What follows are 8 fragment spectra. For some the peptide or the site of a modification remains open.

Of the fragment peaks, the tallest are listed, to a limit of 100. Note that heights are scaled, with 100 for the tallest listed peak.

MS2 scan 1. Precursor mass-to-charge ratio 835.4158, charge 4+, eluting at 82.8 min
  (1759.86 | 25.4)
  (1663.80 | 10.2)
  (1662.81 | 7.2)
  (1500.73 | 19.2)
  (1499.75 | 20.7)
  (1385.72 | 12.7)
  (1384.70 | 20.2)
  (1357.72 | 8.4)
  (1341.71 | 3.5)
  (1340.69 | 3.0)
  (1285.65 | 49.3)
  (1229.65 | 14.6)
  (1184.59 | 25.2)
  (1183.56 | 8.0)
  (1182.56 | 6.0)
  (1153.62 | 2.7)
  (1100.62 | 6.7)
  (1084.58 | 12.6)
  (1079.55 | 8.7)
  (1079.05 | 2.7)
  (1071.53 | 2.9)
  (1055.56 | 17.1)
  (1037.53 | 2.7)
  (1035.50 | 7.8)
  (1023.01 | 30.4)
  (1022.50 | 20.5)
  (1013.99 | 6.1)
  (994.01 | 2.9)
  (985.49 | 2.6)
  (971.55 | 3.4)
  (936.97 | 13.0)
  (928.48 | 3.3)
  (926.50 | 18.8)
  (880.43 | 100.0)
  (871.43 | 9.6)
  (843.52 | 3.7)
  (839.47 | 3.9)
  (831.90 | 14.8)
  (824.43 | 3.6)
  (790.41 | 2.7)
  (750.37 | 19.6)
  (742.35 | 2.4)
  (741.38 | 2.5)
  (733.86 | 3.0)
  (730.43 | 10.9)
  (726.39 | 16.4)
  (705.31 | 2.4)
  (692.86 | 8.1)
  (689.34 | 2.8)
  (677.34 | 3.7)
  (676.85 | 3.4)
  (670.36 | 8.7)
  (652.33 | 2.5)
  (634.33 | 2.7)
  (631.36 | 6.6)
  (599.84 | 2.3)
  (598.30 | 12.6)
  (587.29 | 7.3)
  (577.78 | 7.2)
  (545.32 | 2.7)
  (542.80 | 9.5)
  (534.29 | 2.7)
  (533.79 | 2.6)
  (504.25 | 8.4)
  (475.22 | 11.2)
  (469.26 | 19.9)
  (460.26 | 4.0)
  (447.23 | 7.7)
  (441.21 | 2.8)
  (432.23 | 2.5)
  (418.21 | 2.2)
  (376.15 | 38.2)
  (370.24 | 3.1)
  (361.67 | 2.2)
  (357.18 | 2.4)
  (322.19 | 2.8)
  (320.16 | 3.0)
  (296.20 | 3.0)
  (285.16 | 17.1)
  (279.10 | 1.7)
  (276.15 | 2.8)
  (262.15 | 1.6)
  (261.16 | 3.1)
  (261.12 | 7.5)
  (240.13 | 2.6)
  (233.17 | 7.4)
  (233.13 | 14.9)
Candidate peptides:
1) LPKS(ph)PPYTAFLGNLPYDVTEESIKEFFR 0.85
2) LPKSPPYT(ph)AFLGNLPYDVTEESIKEFFR 0.05
The doubt is over which residue is modified.
Mods: phosphorylation on S4
Cleavages seen: 19 of 27
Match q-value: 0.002
Order not fixed by the main ion series: L1-K3, S4-A9, F27-R28
Marked peaks, taking the likeliest candidate: y2 +FR (322.19); y3 +F (469.26); y4 +E (598.30); y5 +K (726.39); y6 +I (839.47); y7 +S (926.50); y8 +E (1055.56); y9 +E (1184.59); y10 +T (1285.65); y11 +V (1384.70); y11++ (692.86); y12 +D (1499.75); y12++ (750.37); y13 +Y (1662.81); y13++ (831.90); y14 +P (1759.86); y14++ (880.43); y14+++ (587.29); y15++ +L (936.97); y16++ +N (994.01); y17++ +G (1022.50); y18++ +L (1079.05); y25++ (1500.73); b9 (1035.50); b10 +F (1182.56); b12++ +LG (676.85); b13++ +N (733.86); b14++ +L (790.41); y8-H2O (1037.53); y10-H2O++ (634.33); y12-H2O++ (741.38); y14-H2O++ (871.43); y16-NH3++ (985.49); y17-NH3++ (1013.99); b10-H3PO4 (1084.58); b10-H3PO4++ (542.80); internal PY-CO (233.13); internal FL-CO (233.17); internal PY (261.12); internal FL (261.16); internal YD (279.10); internal LGN (285.16); internal TAF (320.16); internal PYD (376.15); internal FLGN (432.23); internal PYDV (475.22); internal PYDVTE (705.31); y17++ M+1 (1023.01); b10 M+1 (1183.56)

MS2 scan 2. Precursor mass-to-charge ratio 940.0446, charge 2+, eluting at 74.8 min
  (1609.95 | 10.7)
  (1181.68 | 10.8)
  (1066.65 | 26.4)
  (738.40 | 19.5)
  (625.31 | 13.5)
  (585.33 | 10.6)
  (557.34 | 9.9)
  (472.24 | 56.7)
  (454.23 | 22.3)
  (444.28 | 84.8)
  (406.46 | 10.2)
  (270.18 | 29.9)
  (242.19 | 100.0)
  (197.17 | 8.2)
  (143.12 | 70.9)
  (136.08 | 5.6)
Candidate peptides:
1) (cam)-LVSDIIDPVALEIPLSK 0.40
Marked peaks: y4 (444.28); y10 (1066.65); y11 +D (1181.68); b2 +(cam)-LV (270.18); b4 +SD (472.24); b5 +I (585.33); b4-H2O (454.23); a1 (143.12); a2 (242.19)

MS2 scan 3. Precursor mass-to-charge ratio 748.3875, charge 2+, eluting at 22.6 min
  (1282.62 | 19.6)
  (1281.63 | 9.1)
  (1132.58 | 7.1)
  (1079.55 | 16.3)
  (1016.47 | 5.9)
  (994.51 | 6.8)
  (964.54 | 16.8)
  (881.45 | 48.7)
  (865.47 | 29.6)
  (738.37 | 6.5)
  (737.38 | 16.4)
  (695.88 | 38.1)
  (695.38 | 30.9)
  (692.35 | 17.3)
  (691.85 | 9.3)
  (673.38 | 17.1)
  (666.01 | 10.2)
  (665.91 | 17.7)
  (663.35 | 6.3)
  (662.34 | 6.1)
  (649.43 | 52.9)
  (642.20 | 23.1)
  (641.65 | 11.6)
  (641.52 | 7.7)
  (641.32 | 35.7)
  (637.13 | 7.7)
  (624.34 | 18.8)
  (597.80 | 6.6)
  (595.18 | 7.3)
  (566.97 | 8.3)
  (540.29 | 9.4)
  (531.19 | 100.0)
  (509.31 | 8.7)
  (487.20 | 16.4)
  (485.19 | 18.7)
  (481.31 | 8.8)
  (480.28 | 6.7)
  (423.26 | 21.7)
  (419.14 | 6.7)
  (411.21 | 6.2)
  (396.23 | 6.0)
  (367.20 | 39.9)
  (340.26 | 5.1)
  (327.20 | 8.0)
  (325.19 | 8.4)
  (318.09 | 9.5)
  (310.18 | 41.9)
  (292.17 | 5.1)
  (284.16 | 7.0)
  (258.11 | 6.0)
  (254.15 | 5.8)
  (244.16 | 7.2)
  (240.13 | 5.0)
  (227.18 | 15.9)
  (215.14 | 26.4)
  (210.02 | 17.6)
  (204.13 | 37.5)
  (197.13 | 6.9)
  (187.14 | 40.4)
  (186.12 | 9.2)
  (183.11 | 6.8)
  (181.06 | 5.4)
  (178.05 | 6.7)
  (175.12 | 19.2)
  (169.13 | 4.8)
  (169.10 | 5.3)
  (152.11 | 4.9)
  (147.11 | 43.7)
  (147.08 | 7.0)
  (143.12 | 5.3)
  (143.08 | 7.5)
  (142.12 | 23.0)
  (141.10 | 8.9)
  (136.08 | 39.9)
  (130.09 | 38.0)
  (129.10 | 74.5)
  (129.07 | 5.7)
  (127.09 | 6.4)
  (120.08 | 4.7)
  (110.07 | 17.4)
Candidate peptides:
1) LTSDDVKE(cam)QIYK 0.65
2) LTSDDVK(cam)EQIYK 0.05
The doubt is over which residue is modified.
Marked peaks, taking the likeliest candidate: y1 +K (147.11); y2 +Y (310.18); y3 +I (423.26); y5 +E(cam)Q (737.38); y6 +K (865.47); y7 +V (964.54); y8++ +D (540.29); y9++ +D (597.80); y10 +S (1281.63); y10++ (641.32); y11++ +T (691.85); b2 +LT (215.14); y1-H2O (129.10); y1-NH3 (130.09); y2-H2O (292.17); b2-H2O (197.13); b3-H2O (284.16); a2 (187.14); internal SDD (318.09); internal TSDD (419.14); Y immonium (136.08)

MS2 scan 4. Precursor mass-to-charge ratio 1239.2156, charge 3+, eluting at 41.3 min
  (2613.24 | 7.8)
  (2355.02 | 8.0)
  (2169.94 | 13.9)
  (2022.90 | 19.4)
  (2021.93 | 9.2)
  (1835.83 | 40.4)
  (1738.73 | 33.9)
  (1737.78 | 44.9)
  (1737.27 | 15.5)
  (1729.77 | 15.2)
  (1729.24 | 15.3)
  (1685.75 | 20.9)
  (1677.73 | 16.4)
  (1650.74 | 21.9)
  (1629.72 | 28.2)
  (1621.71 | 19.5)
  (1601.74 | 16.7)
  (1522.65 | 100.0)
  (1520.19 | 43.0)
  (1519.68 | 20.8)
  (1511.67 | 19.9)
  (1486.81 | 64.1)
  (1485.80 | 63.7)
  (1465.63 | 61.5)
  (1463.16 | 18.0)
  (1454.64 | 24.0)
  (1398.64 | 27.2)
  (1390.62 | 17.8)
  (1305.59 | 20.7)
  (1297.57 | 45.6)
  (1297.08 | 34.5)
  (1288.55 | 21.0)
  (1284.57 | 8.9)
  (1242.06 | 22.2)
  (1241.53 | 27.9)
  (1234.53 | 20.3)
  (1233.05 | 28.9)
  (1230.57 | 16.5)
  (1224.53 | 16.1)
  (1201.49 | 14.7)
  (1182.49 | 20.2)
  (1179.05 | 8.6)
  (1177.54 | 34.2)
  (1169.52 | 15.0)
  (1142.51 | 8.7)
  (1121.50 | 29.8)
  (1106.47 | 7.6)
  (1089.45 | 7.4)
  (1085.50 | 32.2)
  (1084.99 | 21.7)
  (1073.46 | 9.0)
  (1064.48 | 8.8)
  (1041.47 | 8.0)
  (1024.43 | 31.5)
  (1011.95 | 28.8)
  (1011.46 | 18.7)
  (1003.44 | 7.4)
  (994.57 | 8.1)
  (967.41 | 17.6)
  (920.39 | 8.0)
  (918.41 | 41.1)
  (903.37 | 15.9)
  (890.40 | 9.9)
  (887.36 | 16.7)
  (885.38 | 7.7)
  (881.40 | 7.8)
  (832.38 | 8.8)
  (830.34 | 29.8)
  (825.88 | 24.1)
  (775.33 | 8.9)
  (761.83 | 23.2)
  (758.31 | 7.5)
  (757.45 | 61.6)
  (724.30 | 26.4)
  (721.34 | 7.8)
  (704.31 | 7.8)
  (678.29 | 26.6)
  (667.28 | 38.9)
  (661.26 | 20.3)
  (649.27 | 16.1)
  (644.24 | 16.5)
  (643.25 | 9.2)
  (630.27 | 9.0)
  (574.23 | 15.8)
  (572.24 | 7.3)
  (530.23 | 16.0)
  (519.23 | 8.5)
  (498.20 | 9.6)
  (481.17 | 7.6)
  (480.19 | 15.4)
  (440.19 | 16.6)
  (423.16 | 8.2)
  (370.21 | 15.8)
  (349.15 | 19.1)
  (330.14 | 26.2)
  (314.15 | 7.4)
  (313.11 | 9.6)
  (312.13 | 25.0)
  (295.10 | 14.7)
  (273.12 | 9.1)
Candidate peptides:
1) NQSQGYNQWQQGQFWGQK(cam)PWSQHYHQGYY 0.35
2) NQSQGYNQWQQGQFWGQKPWSQH(cam)YHQGYY 0.25
The doubt is over which residue is modified.
Marked peaks, taking the likeliest candidate: y4 (530.23); y5 +H (667.28); y6 +Y (830.34); y7 +H (967.41); y9 +SQ (1182.49); y11 +PW (1465.63); y12 +K(cam) (1650.74); y12++ (825.88); y14 +GQ (1835.83); y14++ (918.41); y15 +W (2021.93); y15++ (1011.46); y16++ +F (1084.99); y18++ +GQ (1177.54); y20++ +QQ (1305.59); y21++ +W (1398.64); y23++ +NQ (1519.68); y25++ +GY (1629.72); y27++ +SQ (1737.27); b3 +NQS (330.14); b6 +QGY (678.29); b8 +NQ (920.39); b9 +W (1106.47); b10 +Q (1234.53); y11-H2O++ (724.30); y13-NH3++ (881.40); y19-NH3++ (1233.05); y20-NH3++ (1297.08); b3-H2O (312.13); b3-NH3 (313.11); b4-H2O (440.19); b5-NH3 (498.20); b6-NH3 (661.26); b8-NH3 (903.37); b9-NH3 (1089.45); b14-NH3 (1677.73); internal SQG (273.12); internal QQG (314.15); internal QGY (349.15); y15++ M+1 (1011.95); y16++ M+1 (1085.50); y23++ M+1 (1520.19); y27++ M+1 (1737.78)

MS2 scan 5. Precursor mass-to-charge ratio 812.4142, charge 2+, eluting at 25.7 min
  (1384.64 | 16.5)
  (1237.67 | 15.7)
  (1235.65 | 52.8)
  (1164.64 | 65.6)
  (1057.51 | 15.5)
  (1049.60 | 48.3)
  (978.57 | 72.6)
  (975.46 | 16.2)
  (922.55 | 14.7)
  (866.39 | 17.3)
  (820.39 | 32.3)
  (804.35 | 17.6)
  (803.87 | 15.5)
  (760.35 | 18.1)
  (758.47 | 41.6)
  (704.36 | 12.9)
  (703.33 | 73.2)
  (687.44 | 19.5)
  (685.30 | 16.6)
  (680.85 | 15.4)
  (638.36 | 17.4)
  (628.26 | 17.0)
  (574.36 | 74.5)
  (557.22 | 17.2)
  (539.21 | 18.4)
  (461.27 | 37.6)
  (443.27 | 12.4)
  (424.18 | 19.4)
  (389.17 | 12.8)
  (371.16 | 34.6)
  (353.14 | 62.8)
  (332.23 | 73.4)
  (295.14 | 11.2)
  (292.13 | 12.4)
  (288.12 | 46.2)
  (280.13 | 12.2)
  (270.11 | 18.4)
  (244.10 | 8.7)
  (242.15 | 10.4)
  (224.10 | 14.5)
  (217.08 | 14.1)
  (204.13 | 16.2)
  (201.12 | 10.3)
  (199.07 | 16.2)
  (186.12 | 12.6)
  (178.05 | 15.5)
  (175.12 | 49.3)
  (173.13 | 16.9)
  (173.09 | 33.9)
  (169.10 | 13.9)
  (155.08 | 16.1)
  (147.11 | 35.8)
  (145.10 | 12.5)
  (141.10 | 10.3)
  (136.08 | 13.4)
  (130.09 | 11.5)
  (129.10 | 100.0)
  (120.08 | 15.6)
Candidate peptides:
1) ESATADAGYAILEK(cam)K 0.75
Marked peaks: y1 +K (147.11); y2 +K(cam) (332.23); y3 +E (461.27); y4 +L (574.36); y5 +I (687.44); y6 +A (758.47); y8 +GY (978.57); y9 +A (1049.60); y10 +D (1164.64); y11 +A (1235.65); b2 +ES (217.08); b3 +A (288.12); b4 +T (389.17); y1-H2O (129.10); y1-NH3 (130.09); y3-H2O (443.27); b2-H2O (199.07); b3-H2O (270.11); b4-H2O (371.16); b6-H2O (557.22); b7-H2O (628.26); internal AT-CO (145.10); internal AT-H2O (155.08); internal AT (173.09); internal DAG (244.10); internal AGY (292.13); Y immonium (136.08)

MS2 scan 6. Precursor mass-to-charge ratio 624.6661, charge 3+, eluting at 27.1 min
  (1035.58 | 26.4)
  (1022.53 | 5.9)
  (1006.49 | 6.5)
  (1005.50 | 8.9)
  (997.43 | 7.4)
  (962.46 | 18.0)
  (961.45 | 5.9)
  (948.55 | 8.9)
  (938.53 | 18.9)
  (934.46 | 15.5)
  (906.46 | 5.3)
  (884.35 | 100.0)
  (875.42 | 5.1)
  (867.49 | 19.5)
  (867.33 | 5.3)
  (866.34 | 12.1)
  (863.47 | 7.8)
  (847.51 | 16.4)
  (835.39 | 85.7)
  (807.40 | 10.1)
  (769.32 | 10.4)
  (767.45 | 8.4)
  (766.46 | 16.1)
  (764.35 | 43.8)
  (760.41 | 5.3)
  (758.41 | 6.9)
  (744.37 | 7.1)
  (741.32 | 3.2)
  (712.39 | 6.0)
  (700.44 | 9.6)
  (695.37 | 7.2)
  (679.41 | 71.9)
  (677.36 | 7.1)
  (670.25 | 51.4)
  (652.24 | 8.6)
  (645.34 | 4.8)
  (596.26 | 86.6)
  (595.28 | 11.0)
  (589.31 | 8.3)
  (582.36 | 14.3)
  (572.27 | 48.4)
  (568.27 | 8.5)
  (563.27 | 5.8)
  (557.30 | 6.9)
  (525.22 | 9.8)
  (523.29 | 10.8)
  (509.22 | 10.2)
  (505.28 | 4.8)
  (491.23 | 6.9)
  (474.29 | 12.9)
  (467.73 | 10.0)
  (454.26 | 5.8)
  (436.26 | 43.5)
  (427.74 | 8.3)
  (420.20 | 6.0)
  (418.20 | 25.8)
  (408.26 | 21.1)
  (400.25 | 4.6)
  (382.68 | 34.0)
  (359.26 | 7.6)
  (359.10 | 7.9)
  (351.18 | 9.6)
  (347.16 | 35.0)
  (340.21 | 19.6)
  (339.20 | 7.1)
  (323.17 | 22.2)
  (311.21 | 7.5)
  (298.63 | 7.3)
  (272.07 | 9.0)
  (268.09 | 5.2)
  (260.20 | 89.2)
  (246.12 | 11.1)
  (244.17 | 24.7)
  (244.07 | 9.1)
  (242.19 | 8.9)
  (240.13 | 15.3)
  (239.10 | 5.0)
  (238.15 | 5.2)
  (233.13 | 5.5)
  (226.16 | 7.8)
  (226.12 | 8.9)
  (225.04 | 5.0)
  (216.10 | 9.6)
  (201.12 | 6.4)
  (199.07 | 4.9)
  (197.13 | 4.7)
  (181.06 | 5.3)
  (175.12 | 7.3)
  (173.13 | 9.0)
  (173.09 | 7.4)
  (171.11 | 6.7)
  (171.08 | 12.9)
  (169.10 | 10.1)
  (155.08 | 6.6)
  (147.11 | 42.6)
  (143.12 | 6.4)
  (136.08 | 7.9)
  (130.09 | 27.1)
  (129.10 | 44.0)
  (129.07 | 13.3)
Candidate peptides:
1) HGGVC(pam)APAAVATSPPGAIPK 0.90
Mods: propionamide on C5
Cleavages seen: 12 of 19
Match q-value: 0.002
Order not fixed by the main ion series: H1-V4, T12-S13, P15-I18
Marked peaks: y1 +K (147.11); y2 +P (244.17); y6 (582.36); y7 +P (679.41); y7++ (340.21); y9 +TS (867.49); y10 +A (938.53); b4 (351.18); b5 +C(pam) (525.22); b6 +A (596.26); b6++ (298.63); b7++ +P (347.16); b8 +A (764.35); b8++ (382.68); b9 +A (835.39); b9++ (418.20); b10 +V (934.46); b10++ (467.73); b11 +A (1005.50); y1-H2O (129.10); y1-NH3 (130.09); y2-H2O (226.16); a6 (568.27); a9 (807.40); a10 (906.46); internal PGA (226.12); internal APA (240.13); internal PPGA (323.17); internal PAAV (339.20); internal PPGAI (436.26)

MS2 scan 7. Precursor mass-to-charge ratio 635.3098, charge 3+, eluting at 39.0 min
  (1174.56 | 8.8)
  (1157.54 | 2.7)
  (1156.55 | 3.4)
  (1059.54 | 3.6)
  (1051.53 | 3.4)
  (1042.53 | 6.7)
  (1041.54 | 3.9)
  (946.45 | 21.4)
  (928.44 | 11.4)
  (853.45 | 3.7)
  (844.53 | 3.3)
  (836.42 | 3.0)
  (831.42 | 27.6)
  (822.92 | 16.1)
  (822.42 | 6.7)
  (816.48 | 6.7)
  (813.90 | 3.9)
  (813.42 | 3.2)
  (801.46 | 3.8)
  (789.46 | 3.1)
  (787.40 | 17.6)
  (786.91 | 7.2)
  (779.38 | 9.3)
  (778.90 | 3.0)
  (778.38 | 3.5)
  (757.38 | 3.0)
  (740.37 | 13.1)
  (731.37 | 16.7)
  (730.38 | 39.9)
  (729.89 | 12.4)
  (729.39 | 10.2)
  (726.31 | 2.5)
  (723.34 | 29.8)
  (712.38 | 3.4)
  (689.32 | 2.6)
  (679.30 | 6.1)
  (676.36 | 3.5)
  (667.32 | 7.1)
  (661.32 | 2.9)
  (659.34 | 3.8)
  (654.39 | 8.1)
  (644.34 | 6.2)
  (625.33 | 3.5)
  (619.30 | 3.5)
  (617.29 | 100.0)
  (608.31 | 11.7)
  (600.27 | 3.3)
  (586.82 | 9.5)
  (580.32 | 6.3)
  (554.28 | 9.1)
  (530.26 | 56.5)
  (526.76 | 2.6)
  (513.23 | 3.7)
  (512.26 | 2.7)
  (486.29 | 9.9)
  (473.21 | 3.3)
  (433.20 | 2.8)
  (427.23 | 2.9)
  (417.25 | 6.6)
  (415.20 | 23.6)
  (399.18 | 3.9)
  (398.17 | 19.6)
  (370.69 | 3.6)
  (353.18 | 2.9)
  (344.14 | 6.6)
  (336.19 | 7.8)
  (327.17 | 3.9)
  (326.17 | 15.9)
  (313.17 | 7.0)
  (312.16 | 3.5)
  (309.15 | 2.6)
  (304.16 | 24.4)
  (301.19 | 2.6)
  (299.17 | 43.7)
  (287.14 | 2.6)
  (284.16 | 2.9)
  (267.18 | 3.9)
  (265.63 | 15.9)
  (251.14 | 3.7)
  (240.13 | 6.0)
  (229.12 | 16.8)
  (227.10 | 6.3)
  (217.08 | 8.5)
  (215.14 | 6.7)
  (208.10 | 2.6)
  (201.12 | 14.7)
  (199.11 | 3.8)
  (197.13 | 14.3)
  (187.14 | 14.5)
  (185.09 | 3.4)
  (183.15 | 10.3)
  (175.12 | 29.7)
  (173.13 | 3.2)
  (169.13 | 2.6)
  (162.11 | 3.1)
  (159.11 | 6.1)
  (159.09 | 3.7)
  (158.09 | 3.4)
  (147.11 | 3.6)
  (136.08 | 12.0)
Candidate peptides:
1) (cam)-M(ox)LAMPIDLDTLSPEER 0.70
Marked peaks: y1 +R (175.12); y2 +E (304.16); y3 +E (433.20); y4 +P (530.26); y4++ (265.63); y5++ +S (309.15); y7 +TL (831.42); y8 +D (946.45); y9 +L (1059.54); y11++ +ID (644.34); b5 (617.29); b6 +I (730.38); b10 (1174.56); y1-NH3 (158.09); y2-NH3 (287.14); y3-H2O (415.20); y3-H2O++ (208.10); y4-H2O (512.26); y4-NH3 (513.23); y5-NH3 (600.27); y6-H2O (712.38); y7-H2O (813.42); y8-H2O (928.44); y9-H2O (1041.54); y10-NH3 (1157.54); b10-H2O (1156.55); internal LS-CO (173.13); internal SP (185.09); internal TL-CO (187.14); internal TL-H2O (197.13); internal PE-CO (199.11); internal LS (201.12); internal TL (215.14); internal DT (217.08); internal PE (227.10); internal ID (229.12); internal PID (326.17); internal DLD (344.14); internal PIDLD (554.28)

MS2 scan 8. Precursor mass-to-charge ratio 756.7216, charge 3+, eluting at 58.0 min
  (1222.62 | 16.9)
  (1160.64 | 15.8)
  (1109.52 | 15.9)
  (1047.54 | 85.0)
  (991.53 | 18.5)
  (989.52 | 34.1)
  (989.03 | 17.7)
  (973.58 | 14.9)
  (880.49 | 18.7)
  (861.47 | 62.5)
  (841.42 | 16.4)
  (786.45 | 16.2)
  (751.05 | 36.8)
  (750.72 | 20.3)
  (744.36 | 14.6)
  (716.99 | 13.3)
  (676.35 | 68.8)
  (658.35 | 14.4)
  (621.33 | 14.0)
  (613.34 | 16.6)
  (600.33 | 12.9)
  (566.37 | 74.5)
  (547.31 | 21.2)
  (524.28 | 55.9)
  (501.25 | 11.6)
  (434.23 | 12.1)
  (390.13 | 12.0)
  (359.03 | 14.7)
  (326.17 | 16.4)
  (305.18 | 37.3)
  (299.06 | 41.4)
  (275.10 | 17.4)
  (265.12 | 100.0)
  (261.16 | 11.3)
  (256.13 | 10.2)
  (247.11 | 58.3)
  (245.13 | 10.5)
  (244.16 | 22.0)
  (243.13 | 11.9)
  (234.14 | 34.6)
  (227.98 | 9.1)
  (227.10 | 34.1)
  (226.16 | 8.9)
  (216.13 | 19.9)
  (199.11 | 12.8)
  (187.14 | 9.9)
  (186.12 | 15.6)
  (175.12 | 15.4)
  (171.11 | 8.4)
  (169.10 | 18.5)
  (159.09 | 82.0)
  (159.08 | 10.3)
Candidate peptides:
1) EYDTSKIEAAIWK(cam)EIEASK 0.75
Marked peaks: y2 +SK (234.14); y3 +A (305.18); y4 +E (434.23); y5 +I (547.31); y6 +E (676.35); y7 +K(cam) (861.47); y8 +W (1047.54); y8++ (524.28); y9 +I (1160.64); y15++ (880.49); y2-H2O (216.13); y6-H2O (658.35); b2-H2O (275.10); b3-H2O (390.13); a2 (265.12); parent-H2O+++ (750.72); parent-NH3+++ (751.05); internal IE (243.13); internal WK(cam)E (501.25); W immonium (159.09)

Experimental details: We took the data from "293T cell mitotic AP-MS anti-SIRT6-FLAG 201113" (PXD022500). Biological source: Homo sapiens. The study asks how SIRT6 and the anaphase-promoting complex (APC/C) regulate each other during mitosis. HEK293T cells stably expressing FLAG-tagged SIRT6 or an empty vector were arrested in mitosis with paclitaxel, and anti-FLAG immunoprecipitates were analysed by affinity purification mass spectrometry to find SIRT6 interaction partners. The sample: strain: HEK293T; material: cells; treatment: paclitaxel (mitotic arrest); time: mitosis; medium: DMEM with 10% fetal bovine serum; extract: anti-FLAG immunoprecipitation, in-gel digest. Cleavage enzyme: trypsin. Instrument: Q Exactive HF; fragmentation: HCD.